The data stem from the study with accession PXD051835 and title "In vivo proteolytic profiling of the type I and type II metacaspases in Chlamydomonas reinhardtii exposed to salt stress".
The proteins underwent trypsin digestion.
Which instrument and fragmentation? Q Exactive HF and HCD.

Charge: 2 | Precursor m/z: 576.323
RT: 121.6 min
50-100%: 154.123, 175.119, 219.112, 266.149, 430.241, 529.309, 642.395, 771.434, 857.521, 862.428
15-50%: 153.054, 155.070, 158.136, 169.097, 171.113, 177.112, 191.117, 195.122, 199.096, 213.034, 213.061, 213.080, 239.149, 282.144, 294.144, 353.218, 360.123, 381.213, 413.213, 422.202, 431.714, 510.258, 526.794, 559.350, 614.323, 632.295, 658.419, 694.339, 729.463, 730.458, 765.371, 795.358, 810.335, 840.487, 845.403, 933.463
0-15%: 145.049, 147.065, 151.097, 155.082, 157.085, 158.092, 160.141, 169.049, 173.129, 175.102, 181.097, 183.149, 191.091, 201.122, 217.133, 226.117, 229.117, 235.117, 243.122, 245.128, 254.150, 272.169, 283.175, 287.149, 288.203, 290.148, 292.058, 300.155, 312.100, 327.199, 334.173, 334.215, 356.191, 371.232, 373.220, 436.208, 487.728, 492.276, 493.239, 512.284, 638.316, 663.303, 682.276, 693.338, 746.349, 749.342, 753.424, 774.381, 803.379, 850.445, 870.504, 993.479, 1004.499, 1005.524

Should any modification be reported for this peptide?
Yes, it has cyclisation to pyroglutamate on the N-terminus.

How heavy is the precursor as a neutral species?
With 1.00728 as the proton mass, (m/z − 1.00728) × 2 = 1150.631 Da.

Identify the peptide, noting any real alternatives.
[-17.0265]-QVAVELVGPTR
Estimated probability: 0.99

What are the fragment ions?
430.241 -> y4 | 771.434 -> y7 | 175.119 -> y1 | 529.309 -> y5 | 642.395 -> y6 | 353.218 -> a4 | 381.213 -> b4 | 510.258 -> b5 | 282.144 -> b3 | 413.213 -> y4-NH3 | 373.220 -> y3 | 300.155 -> internal-AVE | 870.504 -> y8 | 753.424 -> y7-H2O | 158.092 -> y1-NH3 | 356.191 -> y3-NH3 | 512.284 -> y5-NH3 | 254.150 -> a3

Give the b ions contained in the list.
b3, b4 and b5.

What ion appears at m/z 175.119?
Identity of m/z 175.119: y1 - the last residue (R), charge 1+.

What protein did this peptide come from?
RAP domain-containing protein (CHLRE_15g639650v5, A0A2K3CWP7), residues 610 to 620.